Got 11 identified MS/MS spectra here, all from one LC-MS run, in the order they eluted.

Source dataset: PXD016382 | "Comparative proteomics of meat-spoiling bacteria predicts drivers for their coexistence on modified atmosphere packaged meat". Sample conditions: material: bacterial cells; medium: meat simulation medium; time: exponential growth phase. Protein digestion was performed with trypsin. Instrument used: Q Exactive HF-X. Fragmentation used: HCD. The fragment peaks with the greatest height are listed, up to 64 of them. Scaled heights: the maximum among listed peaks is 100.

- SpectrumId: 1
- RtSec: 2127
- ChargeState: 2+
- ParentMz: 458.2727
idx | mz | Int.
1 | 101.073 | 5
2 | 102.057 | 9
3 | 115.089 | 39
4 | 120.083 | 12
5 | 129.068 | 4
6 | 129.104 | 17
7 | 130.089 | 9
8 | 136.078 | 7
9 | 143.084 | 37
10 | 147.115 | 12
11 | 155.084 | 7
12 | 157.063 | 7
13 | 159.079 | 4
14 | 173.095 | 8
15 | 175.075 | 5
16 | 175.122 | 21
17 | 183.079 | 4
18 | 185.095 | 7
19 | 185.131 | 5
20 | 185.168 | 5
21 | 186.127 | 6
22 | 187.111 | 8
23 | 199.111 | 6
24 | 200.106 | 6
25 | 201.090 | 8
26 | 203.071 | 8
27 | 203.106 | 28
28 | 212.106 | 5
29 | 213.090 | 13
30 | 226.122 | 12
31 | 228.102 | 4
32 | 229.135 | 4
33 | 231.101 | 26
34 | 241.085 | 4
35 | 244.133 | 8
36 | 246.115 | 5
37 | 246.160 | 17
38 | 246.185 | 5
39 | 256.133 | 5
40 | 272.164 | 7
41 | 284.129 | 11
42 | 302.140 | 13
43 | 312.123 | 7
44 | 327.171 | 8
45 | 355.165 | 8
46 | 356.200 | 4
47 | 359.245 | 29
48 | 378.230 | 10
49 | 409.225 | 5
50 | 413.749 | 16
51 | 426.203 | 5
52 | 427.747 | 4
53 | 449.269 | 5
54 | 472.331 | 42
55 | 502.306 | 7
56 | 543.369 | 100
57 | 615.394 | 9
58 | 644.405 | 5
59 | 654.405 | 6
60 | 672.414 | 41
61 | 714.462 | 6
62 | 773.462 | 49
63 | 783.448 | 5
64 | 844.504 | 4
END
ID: AATEALIAR
Estimated probability: 99%
Molecular formula: C39H70N12O13
Precursor neutral mass: 914.531 Da
Annotated peaks: 543.369 = y5 | 773.462 = y7 | 472.331 = y4 | 672.414 = y6 | 115.089 = a2 | 143.084 = b2 | 359.245 = y3 | 203.106 = internal-TE-CO | 231.101 = internal-TE | 175.122 = y1 | 246.160 = y2 | 413.749 = y8-H2O(2+) | 213.090 = internal-TE-H2O | 226.122 = b3-H2O | 378.230 = y7-H2O(2+) | 102.057 = imm E | 244.133 = b3 | 355.165 = b4-H2O | 201.090 = internal-EA | 173.095 = internal-AT | 155.084 = internal-AT-H2O | 654.405 = y6-H2O | 449.269 = parent-H2O(2+) | 426.203 = b5-H2O | 185.131 = internal-AL | 844.504 = y8 | 183.079 = internal-EA-H2O | 229.135 = y2-NH3
Likely interfering peptide: SDVINQIK [z=2] - 147.115 = y1 | 203.071 = b2 | 302.140 = b3 | 502.306 = y4 | 615.394 = y5 | 714.462 = y6

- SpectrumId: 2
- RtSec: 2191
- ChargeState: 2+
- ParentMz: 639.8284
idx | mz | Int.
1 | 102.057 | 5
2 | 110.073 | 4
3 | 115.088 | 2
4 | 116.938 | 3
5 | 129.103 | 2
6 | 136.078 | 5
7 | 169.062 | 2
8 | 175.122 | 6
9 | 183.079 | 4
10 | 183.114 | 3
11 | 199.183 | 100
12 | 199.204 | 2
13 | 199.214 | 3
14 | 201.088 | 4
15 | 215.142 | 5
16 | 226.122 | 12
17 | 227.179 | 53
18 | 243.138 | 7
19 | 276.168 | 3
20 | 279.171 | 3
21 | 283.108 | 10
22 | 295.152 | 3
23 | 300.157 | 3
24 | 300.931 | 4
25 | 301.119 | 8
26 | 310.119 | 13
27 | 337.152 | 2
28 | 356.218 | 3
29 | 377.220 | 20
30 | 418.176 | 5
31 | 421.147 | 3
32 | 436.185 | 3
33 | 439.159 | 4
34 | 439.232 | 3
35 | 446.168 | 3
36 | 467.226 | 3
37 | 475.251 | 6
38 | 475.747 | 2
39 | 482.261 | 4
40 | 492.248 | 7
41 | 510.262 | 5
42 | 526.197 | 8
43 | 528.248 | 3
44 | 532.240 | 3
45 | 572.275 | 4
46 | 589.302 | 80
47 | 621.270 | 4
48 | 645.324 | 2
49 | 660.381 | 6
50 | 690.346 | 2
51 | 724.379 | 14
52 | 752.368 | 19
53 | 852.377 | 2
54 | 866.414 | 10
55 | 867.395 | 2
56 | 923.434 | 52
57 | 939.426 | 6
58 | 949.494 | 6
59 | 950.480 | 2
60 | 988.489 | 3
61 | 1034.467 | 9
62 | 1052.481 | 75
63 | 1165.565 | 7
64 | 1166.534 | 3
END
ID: LLEGNYPDTTR
Estimated probability: 99%
Molecular formula: C55H87N15O20
Precursor neutral mass: 1277.642 Da
Annotated peaks: 199.183 = a2 | 589.302 = y5 | 1052.481 = y9 | 227.179 = b2 | 923.434 = y8 | 377.220 = y3 | 752.368 = y6 | 283.108 = internal-EGN-H2O | 866.414 = y7 | 1034.467 = y9-H2O | 301.119 = internal-EGN | 243.138 = internal-LE | 1165.565 = y10 | 492.248 = y4 | 175.122 = y1 | 136.078 = imm Y | 215.142 = internal-LE-CO | 102.057 = imm E | 510.262 = b5-NH3 | 572.275 = y5-NH3 | 276.168 = y2 | 295.152 = y5(2+)

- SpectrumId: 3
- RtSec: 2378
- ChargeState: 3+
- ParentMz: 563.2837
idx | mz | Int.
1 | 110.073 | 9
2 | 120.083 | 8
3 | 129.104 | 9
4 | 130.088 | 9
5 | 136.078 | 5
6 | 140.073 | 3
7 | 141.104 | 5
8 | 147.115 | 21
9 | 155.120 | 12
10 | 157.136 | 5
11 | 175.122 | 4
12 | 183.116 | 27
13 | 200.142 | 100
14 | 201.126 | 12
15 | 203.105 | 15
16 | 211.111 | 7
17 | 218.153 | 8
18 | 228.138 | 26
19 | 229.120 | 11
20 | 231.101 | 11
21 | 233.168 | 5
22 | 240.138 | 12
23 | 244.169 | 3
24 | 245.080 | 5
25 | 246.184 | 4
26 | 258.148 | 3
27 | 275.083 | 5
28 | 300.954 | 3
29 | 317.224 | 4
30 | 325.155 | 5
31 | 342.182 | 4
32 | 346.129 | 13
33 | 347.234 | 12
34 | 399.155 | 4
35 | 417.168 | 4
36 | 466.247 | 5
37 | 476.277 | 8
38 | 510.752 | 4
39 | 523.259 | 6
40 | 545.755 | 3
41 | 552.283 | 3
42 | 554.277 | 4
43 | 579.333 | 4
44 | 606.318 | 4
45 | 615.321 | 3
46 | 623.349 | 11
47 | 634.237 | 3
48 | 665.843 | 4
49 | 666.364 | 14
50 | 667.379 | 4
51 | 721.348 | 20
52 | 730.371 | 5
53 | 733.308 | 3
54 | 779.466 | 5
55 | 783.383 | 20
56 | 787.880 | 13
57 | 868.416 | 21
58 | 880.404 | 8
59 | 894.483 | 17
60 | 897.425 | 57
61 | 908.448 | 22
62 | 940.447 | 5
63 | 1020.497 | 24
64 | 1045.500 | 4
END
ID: LDETAIHPESYDVAK
Estimated probability: 99%
Molecular formula: C74H114N18O27
Precursor neutral mass: 1686.829 Da
Annotated peaks: 200.142 = y2-H2O | 908.448 = y8 | 147.115 = y1 | 346.129 = internal-DET | 787.880 = y14(2+) | 201.126 = a2 | 229.120 = b2 | 130.088 = y1-NH3 | 110.073 = imm H | 129.104 = y1-H2O | 218.153 = y2 | 211.111 = b2-H2O | 523.259 = y9(2+) | 730.371 = y13(2+) | 136.078 = imm Y | 606.318 = y11-H2O(2+) | 1045.500 = y9 | 317.224 = y3 | 665.843 = y12(2+) | 417.168 = internal-DETA | 615.321 = y11(2+)
Likely interfering peptide: NLNC[+57.0215]FETVK [z=2] - 228.138 = b2 | 246.184 = y2 | 342.182 = b3 | 347.234 = y3 | 476.277 = y4 | 623.349 = y5 | 783.383 = y6 | 897.425 = y7

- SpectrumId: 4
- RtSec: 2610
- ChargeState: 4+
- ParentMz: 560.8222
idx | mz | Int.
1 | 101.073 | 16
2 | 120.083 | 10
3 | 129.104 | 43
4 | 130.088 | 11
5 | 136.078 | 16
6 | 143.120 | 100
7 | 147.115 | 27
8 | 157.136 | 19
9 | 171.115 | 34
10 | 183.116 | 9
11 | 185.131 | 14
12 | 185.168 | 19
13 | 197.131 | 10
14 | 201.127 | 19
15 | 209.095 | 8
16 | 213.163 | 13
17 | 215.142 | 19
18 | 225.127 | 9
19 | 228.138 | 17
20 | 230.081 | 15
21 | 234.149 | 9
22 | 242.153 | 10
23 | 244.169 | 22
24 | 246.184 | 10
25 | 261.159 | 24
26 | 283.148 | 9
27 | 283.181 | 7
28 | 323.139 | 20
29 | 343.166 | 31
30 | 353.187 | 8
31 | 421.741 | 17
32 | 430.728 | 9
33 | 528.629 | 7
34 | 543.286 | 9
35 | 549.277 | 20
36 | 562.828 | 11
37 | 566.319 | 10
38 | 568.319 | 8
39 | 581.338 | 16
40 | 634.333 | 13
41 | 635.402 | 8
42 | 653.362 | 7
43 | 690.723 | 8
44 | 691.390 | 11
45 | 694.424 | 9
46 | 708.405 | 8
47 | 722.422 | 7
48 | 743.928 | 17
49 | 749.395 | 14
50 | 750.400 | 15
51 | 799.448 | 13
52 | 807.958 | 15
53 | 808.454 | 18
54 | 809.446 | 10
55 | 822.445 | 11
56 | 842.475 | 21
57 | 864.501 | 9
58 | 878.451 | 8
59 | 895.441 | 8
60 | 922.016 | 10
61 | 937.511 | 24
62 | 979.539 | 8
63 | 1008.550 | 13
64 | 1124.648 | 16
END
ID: AVLNDLQAYKPGKPIEEVQK
Estimated probability: 90%
Molecular formula: C101H166N26O31
Precursor neutral mass: 2239.260 Da
Annotated peaks: 143.120 = a2 | 129.104 = y1-H2O | 171.115 = b2 | 343.166 = internal-LND | 147.115 = y1 | 842.475 = y7 | 808.454 = y14(2+) M+1 | 743.928 = y13(2+) | 421.741 = y7(2+) | 101.073 = imm Q | 136.078 = imm Y | 1124.648 = y10 | 807.958 = y14(2+) | 799.448 = y14-NH3(2+) | 130.088 = y1-NH3 | 562.828 = y10(2+) | 691.390 = b13-NH3(2+) | 922.016 = y16(2+) | 864.501 = y15(2+) | 708.405 = y12(2+) | 690.723 = y18(3+) | 283.181 = internal-KPG

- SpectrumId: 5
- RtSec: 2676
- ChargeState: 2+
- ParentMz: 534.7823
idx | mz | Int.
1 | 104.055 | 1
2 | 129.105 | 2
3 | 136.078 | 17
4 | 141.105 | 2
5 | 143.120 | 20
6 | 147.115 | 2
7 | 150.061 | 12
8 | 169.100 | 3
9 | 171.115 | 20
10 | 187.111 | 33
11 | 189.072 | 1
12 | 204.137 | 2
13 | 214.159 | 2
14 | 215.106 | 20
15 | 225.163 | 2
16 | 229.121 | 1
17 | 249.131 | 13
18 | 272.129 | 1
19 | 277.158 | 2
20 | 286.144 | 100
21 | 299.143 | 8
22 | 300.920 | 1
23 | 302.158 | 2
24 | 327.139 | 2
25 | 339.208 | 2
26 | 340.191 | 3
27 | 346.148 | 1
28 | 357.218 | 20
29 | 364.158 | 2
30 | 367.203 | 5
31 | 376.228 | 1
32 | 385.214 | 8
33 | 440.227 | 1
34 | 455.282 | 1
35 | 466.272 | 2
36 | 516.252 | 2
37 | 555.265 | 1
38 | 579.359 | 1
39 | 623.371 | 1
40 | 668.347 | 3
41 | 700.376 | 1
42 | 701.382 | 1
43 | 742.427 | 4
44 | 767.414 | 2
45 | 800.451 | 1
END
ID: YYYIVYGK
Estimated probability: 99%
Molecular formula: C55H73N9O13
Precursor neutral mass: 1067.550 Da
Annotated peaks: 187.111 = y2-NH3 | 136.078 = imm Y | 299.143 = a2 | 367.203 = y3 | 742.427 = y6 | 466.272 = y4 | 327.139 = b2 | 204.137 = y2 | 147.115 = y1 | 129.105 = y1-H2O | 579.359 = y5 | 376.228 = internal-YIV | 440.227 = internal-YYI

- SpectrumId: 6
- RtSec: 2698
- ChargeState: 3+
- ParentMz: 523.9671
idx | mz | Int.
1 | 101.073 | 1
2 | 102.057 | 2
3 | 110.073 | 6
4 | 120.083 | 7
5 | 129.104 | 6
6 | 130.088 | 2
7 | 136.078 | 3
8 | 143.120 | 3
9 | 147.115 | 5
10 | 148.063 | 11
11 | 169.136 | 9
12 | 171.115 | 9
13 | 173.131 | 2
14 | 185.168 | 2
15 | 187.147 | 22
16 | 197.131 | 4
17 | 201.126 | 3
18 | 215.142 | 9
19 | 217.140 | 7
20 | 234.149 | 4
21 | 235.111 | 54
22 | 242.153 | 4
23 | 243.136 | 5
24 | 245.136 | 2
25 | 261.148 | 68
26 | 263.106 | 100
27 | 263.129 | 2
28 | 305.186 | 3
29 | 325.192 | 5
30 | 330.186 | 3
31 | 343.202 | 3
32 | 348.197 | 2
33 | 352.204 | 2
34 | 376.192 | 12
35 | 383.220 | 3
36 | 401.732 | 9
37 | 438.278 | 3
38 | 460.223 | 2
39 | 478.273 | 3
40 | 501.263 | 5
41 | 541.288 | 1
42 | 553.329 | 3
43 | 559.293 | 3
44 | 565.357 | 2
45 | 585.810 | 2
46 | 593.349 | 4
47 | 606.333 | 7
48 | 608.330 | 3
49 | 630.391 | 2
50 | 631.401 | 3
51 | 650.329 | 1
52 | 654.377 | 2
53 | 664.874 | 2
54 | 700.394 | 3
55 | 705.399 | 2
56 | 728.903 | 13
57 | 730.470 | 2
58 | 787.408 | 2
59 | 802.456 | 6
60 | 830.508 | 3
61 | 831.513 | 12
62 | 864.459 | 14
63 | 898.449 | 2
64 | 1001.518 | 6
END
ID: IGALTIHPEAYVASK
Estimated probability: 99%
Molecular formula: C72H116N18O21
Precursor neutral mass: 1568.879 Da
Annotated peaks: 864.459 = y8 | 728.903 = y14(2+) | 171.115 = b2 | 110.073 = imm H | 129.104 = y1-H2O | 1001.518 = y9 | 501.263 = y9(2+) | 147.115 = y1 | 242.153 = b3 | 234.149 = y2 | 305.186 = y3 | 608.330 = y11(2+) | 438.278 = b5-H2O | 143.120 = a2 | 136.078 = imm Y | 700.394 = y13(2+) | 130.088 = y1-NH3 | 664.874 = y12(2+) | 102.057 = imm E

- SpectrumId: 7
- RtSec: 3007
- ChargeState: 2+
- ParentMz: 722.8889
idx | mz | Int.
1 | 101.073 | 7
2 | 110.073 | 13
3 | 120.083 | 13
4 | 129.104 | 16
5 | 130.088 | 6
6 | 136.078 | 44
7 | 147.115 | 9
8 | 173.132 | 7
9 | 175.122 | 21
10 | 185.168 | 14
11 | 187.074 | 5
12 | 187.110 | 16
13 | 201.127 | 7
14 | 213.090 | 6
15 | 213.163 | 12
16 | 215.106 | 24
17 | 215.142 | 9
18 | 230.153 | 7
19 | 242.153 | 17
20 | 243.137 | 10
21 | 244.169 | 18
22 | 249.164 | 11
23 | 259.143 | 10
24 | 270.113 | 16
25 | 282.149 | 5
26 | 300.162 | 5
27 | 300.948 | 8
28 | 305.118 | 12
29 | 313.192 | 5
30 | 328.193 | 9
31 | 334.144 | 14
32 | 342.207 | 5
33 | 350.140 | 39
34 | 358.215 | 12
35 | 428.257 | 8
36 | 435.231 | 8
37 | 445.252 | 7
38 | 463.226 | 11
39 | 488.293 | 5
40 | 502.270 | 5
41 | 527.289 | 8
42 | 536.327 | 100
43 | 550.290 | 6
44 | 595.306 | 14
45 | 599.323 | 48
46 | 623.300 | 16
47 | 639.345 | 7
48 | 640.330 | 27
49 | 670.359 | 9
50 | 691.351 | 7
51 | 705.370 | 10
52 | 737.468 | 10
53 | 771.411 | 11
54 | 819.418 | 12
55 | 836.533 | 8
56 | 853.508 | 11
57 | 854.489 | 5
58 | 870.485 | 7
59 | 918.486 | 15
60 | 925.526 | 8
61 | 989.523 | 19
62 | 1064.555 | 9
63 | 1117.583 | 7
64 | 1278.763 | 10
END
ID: DVLQAVQM[+15.9949]SVNPK
Estimated probability: 99%
Molecular formula: C61H105N17O21S
Precursor neutral mass: 1443.763 Da
Annotated peaks: 215.106 = b2 | 989.523 = y9 | 244.169 = y2 | 187.110 = a2 | 129.104 = y1-H2O | 918.486 = y8 | 819.418 = y7 | 358.215 = y3 | 147.115 = y1 | 328.193 = b3 | 925.526 = y9-CH4SO | 527.289 = b5 | 1117.583 = y10 | 691.351 = y6 | 101.073 = imm Q | 130.088 = y1-NH3 | 550.290 = y10-H2O(2+) | 854.489 = y8-CH4SO

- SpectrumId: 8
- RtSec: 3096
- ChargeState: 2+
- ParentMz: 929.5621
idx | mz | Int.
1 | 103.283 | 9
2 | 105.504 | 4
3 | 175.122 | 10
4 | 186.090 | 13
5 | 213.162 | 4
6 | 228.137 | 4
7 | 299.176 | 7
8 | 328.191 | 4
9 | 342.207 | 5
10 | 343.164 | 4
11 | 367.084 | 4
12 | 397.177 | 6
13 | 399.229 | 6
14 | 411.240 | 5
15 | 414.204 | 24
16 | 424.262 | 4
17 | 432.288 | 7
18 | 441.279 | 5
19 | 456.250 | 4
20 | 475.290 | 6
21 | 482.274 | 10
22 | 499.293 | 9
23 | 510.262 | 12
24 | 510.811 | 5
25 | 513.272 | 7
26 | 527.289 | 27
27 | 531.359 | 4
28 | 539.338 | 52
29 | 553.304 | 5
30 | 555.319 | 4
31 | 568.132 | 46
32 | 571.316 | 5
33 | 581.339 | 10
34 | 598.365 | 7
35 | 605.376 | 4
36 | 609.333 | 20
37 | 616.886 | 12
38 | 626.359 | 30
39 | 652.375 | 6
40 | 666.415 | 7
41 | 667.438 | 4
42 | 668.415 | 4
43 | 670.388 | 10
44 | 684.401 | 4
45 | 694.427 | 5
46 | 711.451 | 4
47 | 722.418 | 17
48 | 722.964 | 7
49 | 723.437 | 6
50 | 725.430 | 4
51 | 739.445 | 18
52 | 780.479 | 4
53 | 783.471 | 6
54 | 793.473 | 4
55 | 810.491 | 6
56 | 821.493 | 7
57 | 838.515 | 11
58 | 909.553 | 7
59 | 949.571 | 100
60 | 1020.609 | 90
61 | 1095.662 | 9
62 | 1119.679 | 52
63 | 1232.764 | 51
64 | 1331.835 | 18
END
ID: ANLDLVLVAPNAKPPVAR
Estimated probability: 99%
Molecular formula: C84H144N24O23
Precursor neutral mass: 1857.110 Da
Annotated peaks: 949.571 = y9 | 1020.609 = y10 | 539.338 = y5 | 1119.679 = y11 | 1232.764 = y12 | 626.359 = b6 | 527.289 = b5 | 414.204 = b4 | 609.333 = b6-NH3 | 1331.835 = y13 | 739.445 = b7 | 722.418 = b7-NH3 | 186.090 = b2 | 510.262 = b5-NH3 | 616.886 = y12(2+) | 838.515 = b8 | 175.122 = y1 | 499.293 = a5 | 821.493 = b8-NH3 | 722.964 = y14(2+) | 909.553 = b9 | 666.415 = y13(2+) | 299.176 = b3 | 598.365 = a6 | 475.290 = y9(2+) | 397.177 = b4-NH3 | 441.279 = internal-LDLV | 411.240 = internal-PNAK | 342.207 = internal-LDL | 510.811 = y10(2+) | 328.191 = internal-DLV | 667.438 = y6 | 780.479 = y15(2+) | 456.250 = internal-NLDL | 343.164 = internal-NLD | 228.137 = internal-NL | 711.451 = a7 | 213.162 = internal-LV

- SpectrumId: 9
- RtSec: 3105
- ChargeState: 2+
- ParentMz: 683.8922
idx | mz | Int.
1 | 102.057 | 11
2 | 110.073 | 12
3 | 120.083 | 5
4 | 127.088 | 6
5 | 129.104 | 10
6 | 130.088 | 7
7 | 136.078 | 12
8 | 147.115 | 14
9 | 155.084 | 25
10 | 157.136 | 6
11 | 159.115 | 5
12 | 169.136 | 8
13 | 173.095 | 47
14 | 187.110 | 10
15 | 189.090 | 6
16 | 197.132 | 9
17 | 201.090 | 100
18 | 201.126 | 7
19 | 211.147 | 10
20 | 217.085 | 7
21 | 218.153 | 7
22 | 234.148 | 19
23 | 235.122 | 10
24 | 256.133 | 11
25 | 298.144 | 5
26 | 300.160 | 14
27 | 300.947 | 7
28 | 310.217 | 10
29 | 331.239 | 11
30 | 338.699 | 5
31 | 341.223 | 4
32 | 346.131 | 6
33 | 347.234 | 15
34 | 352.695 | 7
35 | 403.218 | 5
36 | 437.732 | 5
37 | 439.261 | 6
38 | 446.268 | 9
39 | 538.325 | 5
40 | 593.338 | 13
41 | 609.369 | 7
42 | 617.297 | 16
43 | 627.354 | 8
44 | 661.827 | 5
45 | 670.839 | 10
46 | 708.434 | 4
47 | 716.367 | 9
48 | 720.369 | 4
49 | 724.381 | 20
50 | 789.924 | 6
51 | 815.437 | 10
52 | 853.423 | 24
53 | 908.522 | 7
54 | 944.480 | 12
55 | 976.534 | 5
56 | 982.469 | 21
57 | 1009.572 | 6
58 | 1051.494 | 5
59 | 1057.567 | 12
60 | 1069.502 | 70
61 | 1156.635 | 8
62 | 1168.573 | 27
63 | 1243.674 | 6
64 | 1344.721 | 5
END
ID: IPVLEVVPEESR
Estimated probability: 90%
Molecular formula: C61H103N15O20
Precursor neutral mass: 1365.770 Da
Annotated peaks: 617.297 = y5 | 944.480 = y8 | 1057.567 = y9 | 102.057 = imm E | 211.147 = b2 | 310.217 = b3 | 815.437 = y7 | 716.367 = y6 | 1156.635 = y10 | 627.354 = y11(2+)
Likely interfering peptide: AEVSEEMFDLAK [z=2] - 147.115 = y1 | 201.090 = b2 | 218.153 = y2 | 300.160 = b3 | 331.239 = y3 | 446.268 = y4 | 593.338 = y5 | 724.381 = y6 | 853.423 = y7 | 982.469 = y8 | 1069.502 = y9 | 1168.573 = y10

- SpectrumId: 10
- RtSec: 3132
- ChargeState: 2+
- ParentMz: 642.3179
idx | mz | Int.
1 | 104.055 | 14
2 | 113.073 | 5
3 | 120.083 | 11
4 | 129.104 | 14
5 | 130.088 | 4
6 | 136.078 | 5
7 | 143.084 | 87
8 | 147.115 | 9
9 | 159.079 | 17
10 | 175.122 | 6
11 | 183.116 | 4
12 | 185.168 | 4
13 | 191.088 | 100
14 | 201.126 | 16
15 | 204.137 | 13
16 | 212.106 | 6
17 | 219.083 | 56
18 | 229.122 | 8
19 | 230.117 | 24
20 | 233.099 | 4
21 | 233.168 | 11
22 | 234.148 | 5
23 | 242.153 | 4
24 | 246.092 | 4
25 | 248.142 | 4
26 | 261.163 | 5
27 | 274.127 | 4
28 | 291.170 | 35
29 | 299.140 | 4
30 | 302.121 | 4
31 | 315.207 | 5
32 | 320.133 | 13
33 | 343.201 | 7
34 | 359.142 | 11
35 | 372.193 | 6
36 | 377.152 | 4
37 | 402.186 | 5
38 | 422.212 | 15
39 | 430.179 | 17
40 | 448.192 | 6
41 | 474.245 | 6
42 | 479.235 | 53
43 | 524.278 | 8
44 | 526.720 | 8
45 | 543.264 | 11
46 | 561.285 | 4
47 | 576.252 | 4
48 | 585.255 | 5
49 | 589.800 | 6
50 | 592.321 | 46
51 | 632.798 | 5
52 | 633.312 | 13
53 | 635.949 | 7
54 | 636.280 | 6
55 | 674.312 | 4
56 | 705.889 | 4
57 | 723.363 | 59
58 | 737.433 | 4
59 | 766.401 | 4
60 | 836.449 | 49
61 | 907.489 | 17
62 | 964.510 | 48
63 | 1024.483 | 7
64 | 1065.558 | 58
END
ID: SMTGALMLGMSGK
Estimated probability: 90%
Molecular formula: C52H94N14O17S3
Precursor neutral mass: 1282.621 Da
Annotated peaks: 191.088 = a2 | 723.363 = y7 | 1065.558 = y11 | 219.083 = b2 | 479.235 = y5 | 836.449 = y8 | 964.510 = y10 | 592.321 = y6 | 291.170 = y3 | 230.117 = internal-TGA | 159.079 = internal-TG | 430.179 = b5-H2O | 907.489 = y9 | 422.212 = y4 | 129.104 = y1-H2O | 104.055 = imm M | 204.137 = y2 | 633.312 = parent-H2O(2+) | 320.133 = b3 | 543.264 = b6-H2O | 359.142 = b4-H2O | 147.115 = y1 | 524.278 = y11-H2O(2+) | 343.201 = internal-TGAL | 589.800 = y12-H2O(2+) | 448.192 = b5 | 212.106 = internal-TGA-H2O | 474.245 = y10-NH3(2+) | 674.312 = b7-H2O | 302.121 = b3-H2O | 233.099 = internal-MT | 242.153 = internal-GAL | 130.088 = y1-NH3 | 377.152 = b4

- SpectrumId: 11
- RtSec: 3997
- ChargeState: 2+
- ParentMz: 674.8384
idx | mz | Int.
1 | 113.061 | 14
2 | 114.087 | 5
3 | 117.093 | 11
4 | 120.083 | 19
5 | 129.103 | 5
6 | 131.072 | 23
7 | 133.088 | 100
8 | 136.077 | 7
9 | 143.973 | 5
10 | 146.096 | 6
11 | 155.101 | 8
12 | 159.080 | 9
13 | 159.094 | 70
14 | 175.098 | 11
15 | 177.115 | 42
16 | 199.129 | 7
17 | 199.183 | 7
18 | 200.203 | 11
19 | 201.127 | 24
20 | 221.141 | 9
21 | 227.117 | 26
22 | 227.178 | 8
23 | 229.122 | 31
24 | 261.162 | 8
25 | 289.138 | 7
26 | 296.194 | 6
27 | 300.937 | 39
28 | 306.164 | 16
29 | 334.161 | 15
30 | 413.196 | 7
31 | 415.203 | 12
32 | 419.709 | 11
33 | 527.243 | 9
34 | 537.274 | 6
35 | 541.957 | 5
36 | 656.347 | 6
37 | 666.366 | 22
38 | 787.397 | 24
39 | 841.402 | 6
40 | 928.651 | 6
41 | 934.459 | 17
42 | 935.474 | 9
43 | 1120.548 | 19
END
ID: VEWFIFNWHA
Estimated probability: 99%
Molecular formula: C69H85N15O14
Precursor neutral mass: 1347.662 Da
Annotated peaks: 159.094 = imm W | 229.122 = b2 | 227.117 = y2 | 201.127 = a2 | 787.397 = y6 | 120.083 = imm F | 1120.548 = y8 | 934.459 = y7 | 415.203 = b3 | 527.243 = y4 | 413.196 = y3